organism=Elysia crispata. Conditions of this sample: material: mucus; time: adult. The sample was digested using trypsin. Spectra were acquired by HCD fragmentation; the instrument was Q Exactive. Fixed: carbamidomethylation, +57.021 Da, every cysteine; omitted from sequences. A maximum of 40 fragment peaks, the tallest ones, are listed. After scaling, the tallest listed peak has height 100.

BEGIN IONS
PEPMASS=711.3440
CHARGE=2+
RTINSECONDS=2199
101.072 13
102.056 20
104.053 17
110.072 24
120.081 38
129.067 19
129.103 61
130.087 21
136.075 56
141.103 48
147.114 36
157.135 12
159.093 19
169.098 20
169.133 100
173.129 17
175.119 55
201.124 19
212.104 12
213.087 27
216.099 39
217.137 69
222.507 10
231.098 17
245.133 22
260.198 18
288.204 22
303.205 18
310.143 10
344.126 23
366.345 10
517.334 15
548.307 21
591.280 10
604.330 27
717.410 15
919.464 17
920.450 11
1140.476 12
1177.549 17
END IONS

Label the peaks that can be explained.
147.114 = y1 | 260.198 = y2 | 604.330 = y6 | 717.410 = y7 | 919.464 = y9 | 1177.549 = y11 | 245.133 = b2 | 129.103 = y1-H2O | 130.087 = y1-NH3 | 217.137 = a2 | 102.056 = imm(E) | 104.053 = imm(M)

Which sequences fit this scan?
LMEESDIGATDIK, 0.99

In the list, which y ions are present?
y1, y2, y6, y7, y9 and y11.

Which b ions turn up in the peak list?
b2.